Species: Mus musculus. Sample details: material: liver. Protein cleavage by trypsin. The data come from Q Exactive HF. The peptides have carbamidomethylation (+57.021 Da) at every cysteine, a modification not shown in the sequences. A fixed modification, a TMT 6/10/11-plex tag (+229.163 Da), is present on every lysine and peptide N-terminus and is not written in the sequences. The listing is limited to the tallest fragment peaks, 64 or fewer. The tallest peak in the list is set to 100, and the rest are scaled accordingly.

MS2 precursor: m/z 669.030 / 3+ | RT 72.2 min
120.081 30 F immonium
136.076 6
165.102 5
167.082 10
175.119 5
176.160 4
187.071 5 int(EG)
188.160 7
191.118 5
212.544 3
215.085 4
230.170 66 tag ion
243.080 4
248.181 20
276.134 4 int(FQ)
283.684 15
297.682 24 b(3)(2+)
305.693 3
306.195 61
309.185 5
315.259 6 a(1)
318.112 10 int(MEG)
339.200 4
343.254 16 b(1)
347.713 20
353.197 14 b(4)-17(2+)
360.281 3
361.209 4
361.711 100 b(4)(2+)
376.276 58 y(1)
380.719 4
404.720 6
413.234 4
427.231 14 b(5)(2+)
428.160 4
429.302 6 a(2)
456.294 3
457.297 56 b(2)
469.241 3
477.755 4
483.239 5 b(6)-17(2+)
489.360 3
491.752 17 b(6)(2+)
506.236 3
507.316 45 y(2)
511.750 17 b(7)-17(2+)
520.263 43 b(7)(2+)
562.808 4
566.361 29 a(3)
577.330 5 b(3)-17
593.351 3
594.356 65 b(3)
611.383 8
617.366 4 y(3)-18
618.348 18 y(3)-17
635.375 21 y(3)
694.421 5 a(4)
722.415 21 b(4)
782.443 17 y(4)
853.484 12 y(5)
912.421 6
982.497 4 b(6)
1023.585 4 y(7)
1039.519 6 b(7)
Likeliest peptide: LNHQMEGLAFQMK
Confidence in the match: firm
Elemental formula: C83[13C]8H147N21[15N]2O23S2 | Explained intensity: 75% | Bond coverage: 12 of 12 | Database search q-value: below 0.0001 | Protein: Apolipoprotein A-IV (Apoa4, P06728) | Location: 234-246 | Species: Mus musculus | Order taken from the database: none